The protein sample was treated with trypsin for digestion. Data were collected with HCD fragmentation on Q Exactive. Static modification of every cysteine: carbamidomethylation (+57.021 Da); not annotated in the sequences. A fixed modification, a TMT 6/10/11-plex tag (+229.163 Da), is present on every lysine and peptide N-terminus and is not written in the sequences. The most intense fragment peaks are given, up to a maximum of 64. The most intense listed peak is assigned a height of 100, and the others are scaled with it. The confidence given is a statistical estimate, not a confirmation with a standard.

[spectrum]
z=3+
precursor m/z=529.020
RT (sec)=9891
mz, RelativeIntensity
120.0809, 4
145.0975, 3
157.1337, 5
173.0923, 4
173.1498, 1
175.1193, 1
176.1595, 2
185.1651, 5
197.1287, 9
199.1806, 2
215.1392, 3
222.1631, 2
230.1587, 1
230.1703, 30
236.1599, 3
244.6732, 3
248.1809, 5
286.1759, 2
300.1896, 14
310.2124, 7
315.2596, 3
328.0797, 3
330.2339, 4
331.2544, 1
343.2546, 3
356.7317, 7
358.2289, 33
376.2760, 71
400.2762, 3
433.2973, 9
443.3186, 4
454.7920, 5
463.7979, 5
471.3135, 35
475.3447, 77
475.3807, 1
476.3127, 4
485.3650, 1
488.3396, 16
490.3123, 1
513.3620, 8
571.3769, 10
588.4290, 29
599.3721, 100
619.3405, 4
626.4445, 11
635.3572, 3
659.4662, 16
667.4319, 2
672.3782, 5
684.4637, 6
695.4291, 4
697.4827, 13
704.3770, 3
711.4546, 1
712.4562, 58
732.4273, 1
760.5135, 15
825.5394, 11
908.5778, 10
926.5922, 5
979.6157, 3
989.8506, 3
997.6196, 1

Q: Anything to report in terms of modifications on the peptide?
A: No.

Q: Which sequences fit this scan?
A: QGAIIIASLIK [probable, 95%]

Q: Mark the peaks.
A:
599.3721  b4
376.2760  y1
712.4562  b5
358.2289  b1
230.1703  intact tag
760.5135  y5
825.5394  b6
571.3769  a4
684.4637  a5
330.2339  a1
695.4291  b5-17

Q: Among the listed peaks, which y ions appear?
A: y1 and y5.

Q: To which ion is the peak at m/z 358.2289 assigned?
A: m/z 358.2289 represents b1, namely the first residue (Q), charge 1+.

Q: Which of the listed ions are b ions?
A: b1, b4, b5 and b6.

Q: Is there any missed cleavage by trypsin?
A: There are none.